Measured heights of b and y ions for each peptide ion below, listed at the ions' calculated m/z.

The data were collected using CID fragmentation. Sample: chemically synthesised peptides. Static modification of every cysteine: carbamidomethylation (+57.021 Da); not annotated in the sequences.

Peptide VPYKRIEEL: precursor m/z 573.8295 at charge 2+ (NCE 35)
"197.1284","3" b2
"261.1445","2" y2
"322.6976","1" b5++
"330.1898","1" y5++
"360.1918","1" b3
"379.2396","1" b6++
"390.1871","1" y3
"394.2372","2" y6++
"443.7609","3" b7++
"475.7689","6" y7++
"488.2867","1" b4
"503.2711","1" y4
"508.2822","13" b8++
"524.2953","100" y8++
"644.3879","1" b5
"659.3723","5" y5
"757.4719","2" b6
"787.4672","7" y6
"886.5145","3" b7
"950.5306","11" y7
"1015.5571","1" b8
"1047.5834","3" y8

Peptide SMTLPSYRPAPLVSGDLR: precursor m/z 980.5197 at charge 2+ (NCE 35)
"288.2030","18" y2
"320.1275","1" b3
"403.2299","1" y3
"433.2115","1" b4
"460.2514","1" y4
"464.2665","1" y9++
"512.7929","1" y10++
"517.2604","1" b9++
"530.2643","1" b5
"547.2834","1" y5
"601.3054","1" b11++
"617.2963","1" b6
"646.3519","1" y6
"672.3751","2" y12++
"707.3816","1" b13++
"715.8912","1" y13++
"759.4359","2" y7
"764.4175","5" y14++
"779.4083","1" b15++
"780.3597","1" b7
"820.9596","2" y15++
"836.9218","1" b16++
"856.4887","4" y8
"871.4834","1" y16++
"893.4638","2" b17++
"927.5258","2" y9
"936.4608","11" b8
"1024.5786","22" y10
"1033.5135","1" b9
"1104.5507","3" b10
"1180.6797","1" y11
"1201.6034","1" b11
"1314.6875","2" b12
"1343.7430","1" y12
"1413.7559","5" b13
"1430.7750","1" y13
"1500.7880","1" b14
"1527.8278","1" y14
"1557.8093","1" b15
"1640.9119","1" y15
"1672.8363","100" b16
"1741.9596","1" y16
"1785.9204","4" b17

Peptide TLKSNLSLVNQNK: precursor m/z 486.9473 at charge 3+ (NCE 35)
"147.1128","1" y1
"172.1206","1" b3++
"195.1108","1" y3++
"215.1390","9" b2
"252.1323","2" y4++
"261.1557","5" y2
"301.6665","24" y5++
"329.2001","11" b6++
"343.2340","12" b3
"358.2085","25" y6++
"372.7162","49" b7++
"389.2143","8" y3
"401.7245","25" y7++
"429.2582","41" b8++
"430.2660","27" b4
"458.2665","2" y8++
"478.7924","56" b9++
"503.2572","88" y4
"515.2880","3" y9++
"535.8138","9" b10++
"544.3090","6" b5
"599.8431","7" b11++
"602.3256","100" y5
"622.8515","21" y11++
"656.8646","4" b12++
"657.3930","46" b6
"679.3936","1" y12++
"715.4097","41" y6
"744.4250","29" b7
"802.4418","14" y7
"857.5091","25" b8
"915.5258","1" y8
"956.5775","2" b9
"1070.6205","1" b10

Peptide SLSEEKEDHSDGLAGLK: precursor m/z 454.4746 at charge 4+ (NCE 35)
"147.1128","1" y1
"159.1128","1" y3++
"194.6314","1" y4++
"201.1234","4" b2
"251.1734","1" y5++
"260.1969","1" y2
"288.1554","1" b3
"317.2183","1" y3
"337.1976","1" y7++
"338.1735","1" y10+++
"352.4929","1" b9+++
"380.7136","1" y8++
"381.1877","1" y11+++
"381.5035","1" b10+++
"388.2554","2" y4
"402.1927","1" b7++
"417.1980","1" b4
"423.8860","1" y12+++
"449.2431","1" y9++
"459.7062","1" b8++
"466.9002","4" y13+++
"501.3395","1" y5
"506.7565","1" y10++
"509.9144","1" y14+++
"519.2339","1" b15+++
"528.2357","1" b9++
"538.9250","100" y15+++
"546.2406","1" b5
"558.3610","1" y6
"571.7516","1" b10++
"576.6198","5" y16+++
"629.2651","1" b11++
"635.3253","1" y12++
"657.7759","2" b12++
"673.3879","1" y7
"674.3356","1" b6
"699.8466","1" y13++
"714.3179","1" b13++
"749.8364","1" b14++
"760.4199","1" y8
"764.3679","1" y14++
"778.3472","1" b15++
"803.3781","1" b7
"807.8839","1" y15++
"834.8892","1" b16++
"897.4789","1" y9
"918.4051","1" b8
"1012.5058","1" y10
"1055.4640","1" b9
"1141.5483","1" y11
"1142.4960","1" b10

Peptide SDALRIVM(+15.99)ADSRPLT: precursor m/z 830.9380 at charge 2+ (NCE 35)
"274.1034","1" b3
"330.2024","2" y3
"378.2242","1" b7++
"380.2034","1" y7++
"387.1874","1" b4
"451.7419","1" b8++
"486.3035","1" y4
"487.2604","1" b9++
"503.2553","1" y9++
"543.2885","2" b5
"544.7739","1" b10++
"559.7974","1" y10++
"573.3355","100" y5
"588.2899","1" b11++
"637.8479","1" y11++
"656.3726","2" b6
"666.3405","18" b12++
"688.3624","4" y6
"694.3900","3" y12++
"714.8668","3" b13++
"729.9085","76" y13++
"755.4410","3" b7
"759.3995","3" y7
"771.4089","8" b14++
"787.4219","3" y14++
"902.4764","2" b8
"906.4349","1" y8
"973.5135","2" b9
"1005.5034","3" y9
"1088.5405","73" b10
"1118.5874","2" y10
"1175.5725","1" b11
"1274.6885","1" y11
"1331.6736","1" b12
"1387.7726","1" y12

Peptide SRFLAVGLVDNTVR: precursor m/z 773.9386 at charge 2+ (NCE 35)
"244.1404","3" b2
"274.1874","2" y2
"366.2136","1" b7++
"375.2350","2" y3
"391.2088","2" b3
"408.7323","1" y7++
"422.7556","1" b8++
"437.2431","1" y8++
"472.2898","10" b9++
"489.2780","71" y4
"504.2929","3" b4
"522.2958","1" y10++
"575.3300","5" b5
"604.3049","5" y5
"637.3486","2" b12++
"652.3721","1" y12++
"674.3984","10" b6
"703.3734","6" y6
"730.4226","3" y13++
"731.4199","5" b7
"816.4574","6" y7
"844.5040","8" b8
"873.4789","30" y8
"943.5724","9" b9
"972.5472","17" y9
"1043.5844","15" y10
"1058.5994","100" b10
"1156.6685","8" y11
"1172.6422","4" b11
"1273.6899","4" b12
"1303.7368","18" y12
"1372.7583","10" b13

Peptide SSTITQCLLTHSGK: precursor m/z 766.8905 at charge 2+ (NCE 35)
"276.1190","3" b3
"291.1663","12" y3
"378.2242","1" y7++
"389.2031","3" b4
"428.2252","16" y4
"458.2395","3" y8++
"490.2508","8" b5
"522.2687","2" y9++
"529.2729","38" y5
"572.7926","27" y10++
"618.3093","4" b6
"629.3347","24" y11++
"642.3569","30" y6
"665.3270","4" b12++
"679.8585","37" y12++
"693.8377","21" b13++
"723.3745","8" y13++
"755.4410","22" y7
"778.3400","2" b7
"891.4241","4" b8
"915.4717","55" y8
"1004.5081","6" b9
"1043.5303","37" y9
"1105.5558","3" b10
"1144.5779","100" y10
"1242.6147","14" b11
"1257.6620","9" y11
"1329.6467","12" b12
"1358.7097","2" y12
"1386.6682","7" b13

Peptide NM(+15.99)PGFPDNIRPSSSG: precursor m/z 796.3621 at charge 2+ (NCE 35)
"262.0856","14" b2
"337.1354","1" y4
"352.1903","1" y7++
"359.1384","1" b3
"409.2118","1" y8++
"416.1598","3" b4
"434.1881","10" y5
"515.2516","1" y10++
"563.2283","23" b5
"588.7858","2" y11++
"590.2892","18" y6
"617.2966","1" y12++
"628.2980","2" b11++
"660.2810","1" b6
"665.8229","100" y13++
"671.8141","2" b12++
"703.3734","8" y7
"715.3301","3" b13++
"739.3406","10" y14++
"758.8461","14" b14++
"775.3079","4" b7
"817.4163","8" y8
"889.3509","2" b8
"932.4432","2" y9
"1002.4349","8" b9
"1029.4960","94" y10
"1158.5360","13" b10
"1176.5643","6" y11
"1233.5858","2" y12
"1255.5889","1" b11
"1330.6385","79" y13

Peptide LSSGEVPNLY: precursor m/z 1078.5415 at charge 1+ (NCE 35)
"345.1768","1" b4
"409.2082","1" y3
"474.2195","1" b5
"506.2609","100" y4
"573.2878","9" b6
"605.3293","9" y5
"670.3406","2" b7
"734.3719","1" y6
"784.3835","6" b8
"791.3934","1" y7
"878.4254","6" y8
"897.4677","45" b9
"965.4575","1" y9